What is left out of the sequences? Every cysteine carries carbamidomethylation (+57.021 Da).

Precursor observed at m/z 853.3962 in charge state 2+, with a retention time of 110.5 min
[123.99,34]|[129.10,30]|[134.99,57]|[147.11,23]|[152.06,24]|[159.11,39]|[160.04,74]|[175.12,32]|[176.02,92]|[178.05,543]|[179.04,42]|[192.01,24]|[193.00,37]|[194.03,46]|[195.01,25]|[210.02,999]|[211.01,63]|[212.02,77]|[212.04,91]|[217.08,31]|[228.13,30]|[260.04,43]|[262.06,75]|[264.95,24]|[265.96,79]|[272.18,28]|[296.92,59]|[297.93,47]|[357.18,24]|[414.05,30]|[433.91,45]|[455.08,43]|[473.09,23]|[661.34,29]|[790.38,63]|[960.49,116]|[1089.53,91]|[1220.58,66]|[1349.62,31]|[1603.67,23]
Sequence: LNEEMEGLEAGTWAR
Conf.: 90%
Monoisotopic mass: 1704.7777 Da
Precursor error: +0.1 ppm
Matched intensity: 14%
Cleavages seen: 8 of 14
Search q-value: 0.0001
Observed mass: 1704.778 Da
Stretches of unproven order: L1-N2, G7-L8, A10-A14
Matched peaks: 960.49: y9+, 1089.53: y10+, 1220.58: y11+, 790.38: y7+, 175.12: y1+, 1349.62: y12+, 228.13: b2+, 661.34: y6+, 357.18: b3+

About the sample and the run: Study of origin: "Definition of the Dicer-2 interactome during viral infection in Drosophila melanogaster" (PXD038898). Species sampled: Drosophila melanogaster. Conditions of this sample: material: whole adult flies; extract: anti-GFP immunoprecipitate. Protease: trypsin. Spectrometer: Q Exactive.